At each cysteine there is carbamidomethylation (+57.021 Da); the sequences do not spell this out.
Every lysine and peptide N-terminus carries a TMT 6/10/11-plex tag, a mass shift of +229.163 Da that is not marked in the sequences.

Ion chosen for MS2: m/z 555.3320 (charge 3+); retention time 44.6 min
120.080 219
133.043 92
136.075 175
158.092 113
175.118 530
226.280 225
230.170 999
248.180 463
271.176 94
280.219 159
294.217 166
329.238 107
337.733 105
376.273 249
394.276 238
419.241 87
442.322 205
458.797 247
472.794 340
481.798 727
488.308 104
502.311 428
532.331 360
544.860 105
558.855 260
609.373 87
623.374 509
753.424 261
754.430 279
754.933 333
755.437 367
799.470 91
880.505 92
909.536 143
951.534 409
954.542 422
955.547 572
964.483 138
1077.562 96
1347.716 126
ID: KISSELEMLR (99%)
PTMs: only the fixed ones | Formula: C67[13C]8H132N16[15N]2O21S | Monoisotopic mass: 1662.9744 Da | Precursor error: -0.2 ppm | Explained intensity: 34% | From protein: Leucine zipper protein 1 (LUZP1, Q86V48) | Order not shown by the fragments: S4-E5, M8-L9
Explained peaks: y1+ = 175.118; y3+ = 419.241; y8+ = 964.483; y9+ = 1077.562; b1++ = 294.217; b3++ = 394.276; b5++ = 502.311; b6++ = 558.855; b7++ = 623.374; y1-NH3+ = 158.092; y2-NH3+ = 271.176; whole tag = 230.170

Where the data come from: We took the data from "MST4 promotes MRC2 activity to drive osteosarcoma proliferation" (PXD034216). Sample from Homo sapiens. Sample details: strain: SaOS-2; material: osteosarcoma cells; tmt mix: MST4 overexpression and empty vector control, three replicates each. Protease for the digest: trypsin. For these measurements the instrument was Orbitrap Fusion and fragmentation was done by HCD.